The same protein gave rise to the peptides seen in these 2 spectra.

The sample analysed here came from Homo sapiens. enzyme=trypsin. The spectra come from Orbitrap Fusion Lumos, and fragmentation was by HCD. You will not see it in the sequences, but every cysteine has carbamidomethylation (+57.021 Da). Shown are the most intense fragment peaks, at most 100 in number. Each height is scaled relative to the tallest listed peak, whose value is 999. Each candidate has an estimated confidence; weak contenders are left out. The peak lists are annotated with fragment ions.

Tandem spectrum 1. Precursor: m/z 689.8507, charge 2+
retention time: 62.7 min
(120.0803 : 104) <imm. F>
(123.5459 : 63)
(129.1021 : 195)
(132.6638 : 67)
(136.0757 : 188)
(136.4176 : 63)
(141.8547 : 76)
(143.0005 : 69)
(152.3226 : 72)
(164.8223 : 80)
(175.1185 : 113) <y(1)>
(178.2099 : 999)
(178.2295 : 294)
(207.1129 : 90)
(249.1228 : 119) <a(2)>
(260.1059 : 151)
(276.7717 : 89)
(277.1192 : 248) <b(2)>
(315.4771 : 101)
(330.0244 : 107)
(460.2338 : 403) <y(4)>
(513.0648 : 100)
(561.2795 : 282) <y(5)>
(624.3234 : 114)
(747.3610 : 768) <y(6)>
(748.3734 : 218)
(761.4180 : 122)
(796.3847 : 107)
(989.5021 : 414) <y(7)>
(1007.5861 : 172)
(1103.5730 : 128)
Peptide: EFIK[GG]WTPGMR - 99%

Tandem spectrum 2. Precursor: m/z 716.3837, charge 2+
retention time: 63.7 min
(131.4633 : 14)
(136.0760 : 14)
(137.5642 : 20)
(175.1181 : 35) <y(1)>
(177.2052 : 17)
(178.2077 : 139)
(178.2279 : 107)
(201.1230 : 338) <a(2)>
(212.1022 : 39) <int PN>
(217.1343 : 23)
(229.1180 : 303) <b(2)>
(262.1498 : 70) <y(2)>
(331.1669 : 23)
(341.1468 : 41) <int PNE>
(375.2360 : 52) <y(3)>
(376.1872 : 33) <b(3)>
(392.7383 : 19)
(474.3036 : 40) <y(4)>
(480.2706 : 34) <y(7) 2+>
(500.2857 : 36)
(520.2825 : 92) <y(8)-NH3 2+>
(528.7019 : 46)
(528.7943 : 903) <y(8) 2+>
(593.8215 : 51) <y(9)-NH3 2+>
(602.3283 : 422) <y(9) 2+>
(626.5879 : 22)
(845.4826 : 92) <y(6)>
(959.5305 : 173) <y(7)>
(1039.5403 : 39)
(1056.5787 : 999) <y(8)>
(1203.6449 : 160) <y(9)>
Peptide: DIFPNEK[GG]VLSR - 99%

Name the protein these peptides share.
DNA excision repair protein ERCC-6-like (ERCC6L, Q2NKX8).

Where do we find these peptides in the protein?
DIFPNEKVLSR (49-59), EFIKWTPGMR (163-172).

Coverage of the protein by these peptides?
The peptides include 21 of the 1250 residues of the protein (2%).